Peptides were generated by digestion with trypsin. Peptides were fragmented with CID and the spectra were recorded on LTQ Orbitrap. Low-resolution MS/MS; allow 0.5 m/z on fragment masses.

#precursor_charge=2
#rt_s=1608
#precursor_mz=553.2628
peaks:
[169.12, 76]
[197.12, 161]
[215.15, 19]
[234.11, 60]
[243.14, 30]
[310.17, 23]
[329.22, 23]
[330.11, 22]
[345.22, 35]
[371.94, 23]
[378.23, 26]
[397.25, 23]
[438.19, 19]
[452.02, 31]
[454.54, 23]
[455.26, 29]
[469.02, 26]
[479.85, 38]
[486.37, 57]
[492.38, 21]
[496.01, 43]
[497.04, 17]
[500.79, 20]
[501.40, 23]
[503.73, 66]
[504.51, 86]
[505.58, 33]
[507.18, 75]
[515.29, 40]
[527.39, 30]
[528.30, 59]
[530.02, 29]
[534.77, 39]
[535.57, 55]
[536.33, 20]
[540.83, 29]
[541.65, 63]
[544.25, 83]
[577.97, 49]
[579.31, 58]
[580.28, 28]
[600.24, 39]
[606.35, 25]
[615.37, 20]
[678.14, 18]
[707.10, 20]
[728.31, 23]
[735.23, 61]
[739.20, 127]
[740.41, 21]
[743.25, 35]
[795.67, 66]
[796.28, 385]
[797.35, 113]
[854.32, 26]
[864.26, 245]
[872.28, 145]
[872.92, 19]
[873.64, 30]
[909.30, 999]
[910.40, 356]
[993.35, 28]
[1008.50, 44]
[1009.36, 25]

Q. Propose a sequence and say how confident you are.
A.
1. PVLGC[+57.0215]SEESK (99%)

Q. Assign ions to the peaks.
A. 169.12 [a2]; 197.12 [b2]; 234.11 [y2]; 310.17 [b3]; 345.22 [y3-H2O]; 492.38 [y4]; 504.51 [y9^2]; 527.39 [b5]; 544.25 [precursor-H2O^2]; 579.31 [y5]; 580.28 [y5+i]; 739.20 [y6]; 743.25 [b7]; 796.28 [y7]; 797.35 [y7+i]; 854.32 [b8-H2O]; 872.28 [b8]; 909.30 [y8]; 910.40 [y8+i]; 1008.50 [y9]; 1009.36 [y9+i]

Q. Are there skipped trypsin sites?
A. Missed cleavages: none.